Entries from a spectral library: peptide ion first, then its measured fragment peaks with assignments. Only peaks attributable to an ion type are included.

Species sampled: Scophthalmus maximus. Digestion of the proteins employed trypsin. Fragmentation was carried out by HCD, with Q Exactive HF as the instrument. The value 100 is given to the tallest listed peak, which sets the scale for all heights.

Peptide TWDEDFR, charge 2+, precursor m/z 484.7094
120.081 42 Imm-F
158.093 4 y1-NH3
159.092 10 Imm-W
175.120 13 y1
260.140 52 a2
288.134 16 b2
305.162 3 y2-NH3
322.187 48 y2
360.104 3 int. DED
425.673 9 y6-NH3²⁺
437.215 6 y3
548.245 3 y4-H2O
566.257 15 y4
664.262 3 y5-NH3
681.284 100 y5
867.363 11 y6
Estimated probability: 99%

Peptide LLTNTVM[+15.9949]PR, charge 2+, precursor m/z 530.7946
175.119 54 y1
199.180 83 a2
227.176 39 b2
272.171 16 y2
408.708 10 y7-H2O²⁺
419.208 10 y3
465.248 10 y8-H2O²⁺
518.276 21 y4
521.792 15 p-H2O²⁺
555.327 10 y5-CH4SO
619.328 27 y5
669.368 12 y6-CH4SO
733.366 36 y6
770.416 50 y7-CH4SO
816.398 11 y7-H2O
817.392 13 y7-NH3
834.414 100 y7
Estimated probability: 99%

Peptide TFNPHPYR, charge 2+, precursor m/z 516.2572
110.071 12 Imm-H
120.081 13 Imm-F
136.075 7 Imm-Y
175.119 18 y1
207.126 5 int. PH-CO
221.129 79 a2
235.119 12 int. PH
249.124 35 b2
262.118 7 int. FN
286.651 29 y4²⁺
335.177 26 y5²⁺
363.166 7 b3
383.686 8 y6-NH3²⁺
392.198 11 y6²⁺
418.205 4 y3-NH3
435.235 44 y3
465.733 7 y7²⁺
507.743 7 p-NH3²⁺
569.283 3 a5
572.293 13 y4
597.281 4 b5
652.318 3 y5-NH3
669.347 100 y5
766.368 4 y6-NH3
783.390 51 y6
Estimated probability: 99%

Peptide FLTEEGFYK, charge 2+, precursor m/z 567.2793
120.081 99 Imm-F
129.102 5 y1-H2O
130.086 3 y1-NH3
136.076 5 Imm-Y
147.113 7 y1
187.145 1 int. LT-CO
203.102 2 int. TE-CO
213.087 2 int. TE-H2O
215.138 2 int. LT
231.096 4 int. TE
233.165 80 a2
261.160 22 b2
292.166 1 y2-H2O
310.176 10 y2
334.137 1 int. EGF
362.207 2 b3
428.198 1 y7-H2O²⁺
437.200 2 y7²⁺
457.241 3 y3
484.741 5 y8-H2O²⁺
514.265 12 y4
558.276 10 p-H2O²⁺
625.298 2 y5-H2O
643.309 17 y5
659.301 1 b6-H2O
754.338 3 y6-H2O
772.350 16 y6
855.385 4 y7-H2O
873.399 100 y7
968.471 4 y8-H2O
986.486 15 y8
Estimated probability: 99%